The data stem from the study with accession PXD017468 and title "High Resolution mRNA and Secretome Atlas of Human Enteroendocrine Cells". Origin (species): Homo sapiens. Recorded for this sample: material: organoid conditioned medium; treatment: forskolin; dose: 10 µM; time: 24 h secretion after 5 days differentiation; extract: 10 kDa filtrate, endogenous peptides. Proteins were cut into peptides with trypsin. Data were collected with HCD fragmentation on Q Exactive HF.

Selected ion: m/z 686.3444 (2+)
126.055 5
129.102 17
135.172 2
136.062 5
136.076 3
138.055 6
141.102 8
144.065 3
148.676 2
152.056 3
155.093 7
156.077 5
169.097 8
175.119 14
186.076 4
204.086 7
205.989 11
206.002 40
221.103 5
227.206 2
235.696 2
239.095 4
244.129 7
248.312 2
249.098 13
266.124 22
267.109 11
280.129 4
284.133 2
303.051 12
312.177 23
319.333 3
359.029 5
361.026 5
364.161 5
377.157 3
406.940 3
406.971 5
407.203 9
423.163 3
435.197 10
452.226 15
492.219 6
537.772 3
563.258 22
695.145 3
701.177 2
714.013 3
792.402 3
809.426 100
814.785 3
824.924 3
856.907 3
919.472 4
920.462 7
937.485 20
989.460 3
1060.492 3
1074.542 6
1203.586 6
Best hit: APEHQPSALEHR
Certainty: almost certain, 99%
Mods: none
Molecular formula: C58H90N20O19
Monoisotopic mass: 1370.6691 Da
Mass error: +3.7 ppm
Protein match: Catalase (CAT, P00432)
Position in protein: 411-422
Specificity: one end was not made by the enzyme
Residues whose order the peaks leave open: A1-P2, P6-E10
Annotation: 141.102 is a2 | 169.097 is b2 | 175.119 is y1 | 249.098 is internal-EH-H2O | 266.124 is internal-HQ | 267.109 is internal-EH | 280.129 is b3-H2O | 312.177 is y2 | 364.161 is internal-PEH | 407.203 is a4 | 435.197 is b4 | 492.219 is internal-PEHQ | 537.772 is y9(2+) | 563.258 is b5 | 792.402 is y7-NH3 | 809.426 is y7 | 919.472 is y8-H2O | 920.462 is y8-NH3 | 937.485 is y8 | 1074.542 is y9 | 1203.586 is y10